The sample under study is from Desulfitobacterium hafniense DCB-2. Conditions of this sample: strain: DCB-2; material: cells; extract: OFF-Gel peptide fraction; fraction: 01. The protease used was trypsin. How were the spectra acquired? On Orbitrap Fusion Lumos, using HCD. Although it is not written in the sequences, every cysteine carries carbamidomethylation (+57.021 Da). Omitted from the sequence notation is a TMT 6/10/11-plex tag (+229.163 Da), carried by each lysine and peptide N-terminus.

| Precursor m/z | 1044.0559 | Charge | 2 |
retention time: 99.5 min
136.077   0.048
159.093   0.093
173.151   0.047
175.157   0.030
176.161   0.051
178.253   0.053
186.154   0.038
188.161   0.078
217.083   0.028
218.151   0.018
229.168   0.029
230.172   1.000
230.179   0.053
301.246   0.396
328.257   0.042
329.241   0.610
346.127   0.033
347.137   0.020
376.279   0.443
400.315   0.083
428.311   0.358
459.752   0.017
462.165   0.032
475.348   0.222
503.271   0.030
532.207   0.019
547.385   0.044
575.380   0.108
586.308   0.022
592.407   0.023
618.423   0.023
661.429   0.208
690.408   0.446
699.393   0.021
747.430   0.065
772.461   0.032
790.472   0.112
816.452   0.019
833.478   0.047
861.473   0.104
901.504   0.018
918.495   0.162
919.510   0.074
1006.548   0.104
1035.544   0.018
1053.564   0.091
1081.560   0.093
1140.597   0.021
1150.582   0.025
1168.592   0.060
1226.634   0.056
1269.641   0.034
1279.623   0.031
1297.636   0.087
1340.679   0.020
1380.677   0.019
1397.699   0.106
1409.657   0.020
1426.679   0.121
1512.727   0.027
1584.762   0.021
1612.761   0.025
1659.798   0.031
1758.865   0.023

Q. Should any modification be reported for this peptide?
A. No, none to report.

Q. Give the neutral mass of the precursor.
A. Evaluating 2 × (m/z − 1.00728) gives 2086.097 Da.

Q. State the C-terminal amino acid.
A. Lysine, symbol K.

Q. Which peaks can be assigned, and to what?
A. 230.17 = cleaved tag, 329.24 = b1, 690.41 = b4, 376.28 = y1, 301.25 = a1, 428.31 = b2, 475.35 = y2, 661.43 = y3, 918.50 = b7, 1426.68 = b11, 790.47 = y4, 575.38 = b3, 1397.70 = y10, 861.47 = b6, 1006.55 = y6, 159.09 = imm(W), 1081.56 = b8, 1053.56 = a8, 1297.64 = b10, 400.32 = a2, 919.51 = y5, 747.43 = b5, 1168.59 = b9, 1226.63 = y8, 136.08 = imm(Y), 833.48 = a6, 547.39 = a3, 1269.64 = a10, 346.13 = internal SEE, 772.46 = y4-H2O, 1279.62 = b10-H2O, 1659.80 = y12, 217.08 = internal SE, 1512.73 = y11, 1612.76 = b12, 1150.58 = b9-H2O, 1758.87 = y13, 1584.76 = a12, 1140.60 = a9, 1409.66 = b11-NH3, 1340.68 = y9, 1380.68 = y10-NH3, 532.21 = internal SEEW, 901.50 = y5-H2O, 1035.54 = prec-NH3++

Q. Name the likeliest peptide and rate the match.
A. VVFDGNGYSEEWVK, secure, 99%

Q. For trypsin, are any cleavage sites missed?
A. No.